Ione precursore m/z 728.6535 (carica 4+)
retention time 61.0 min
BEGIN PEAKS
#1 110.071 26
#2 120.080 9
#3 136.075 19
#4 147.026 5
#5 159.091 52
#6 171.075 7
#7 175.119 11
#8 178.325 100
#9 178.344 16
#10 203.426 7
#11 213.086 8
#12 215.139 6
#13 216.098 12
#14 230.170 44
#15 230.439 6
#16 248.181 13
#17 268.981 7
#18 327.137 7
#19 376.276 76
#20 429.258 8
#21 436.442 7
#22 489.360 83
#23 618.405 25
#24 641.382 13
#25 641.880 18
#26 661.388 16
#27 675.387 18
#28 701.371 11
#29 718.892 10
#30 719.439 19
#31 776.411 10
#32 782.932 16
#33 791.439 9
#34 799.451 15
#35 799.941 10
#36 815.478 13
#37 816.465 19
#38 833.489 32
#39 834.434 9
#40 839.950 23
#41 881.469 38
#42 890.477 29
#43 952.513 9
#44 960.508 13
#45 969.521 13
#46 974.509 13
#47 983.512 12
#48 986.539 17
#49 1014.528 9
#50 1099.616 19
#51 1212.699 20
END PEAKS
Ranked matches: {"LEQEK(+229.16)ELLHSQNTWLNTELK(+229.16)": "99%"}
Theoretical neutral mass: 2910.5857 Da
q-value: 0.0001
Protein: Nucleoprotein TPR (TPR, P12270)
Protein's organism: Homo sapiens
Order taken from the database: L1-K5
Identified fragments: y1+ at 376.276 | y2+ at 489.360 | y3+ at 618.405 | y4+ at 719.439 | y5+ at 833.489 | b5++ at 429.258 | b6+ at 986.539 | b7+ at 1099.616 | b8+ at 1212.699 | b9++ at 675.387 | b10++ at 718.892 | b11++ at 782.932 | b12++ at 839.950 | b13++ at 890.477 | b14++ at 983.512 | y5-H2O+ at 815.478 | y5-NH3+ at 816.465 | b6-NH3+ at 969.521 | b13-H2O++ at 881.469 | b14-H2O++ at 974.509 | a2+ at 215.139 | internal SQ at 216.098 | H immonium at 110.071 | W immonium at 159.091 | intact tag at 230.170

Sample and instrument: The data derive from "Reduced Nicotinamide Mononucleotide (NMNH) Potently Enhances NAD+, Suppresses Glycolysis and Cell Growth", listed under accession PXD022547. Species of origin: Homo sapiens. Conditions of this sample: material: cultured cells. Proteins were digested with trypsin. These are HCD spectra acquired on Orbitrap Fusion Lumos.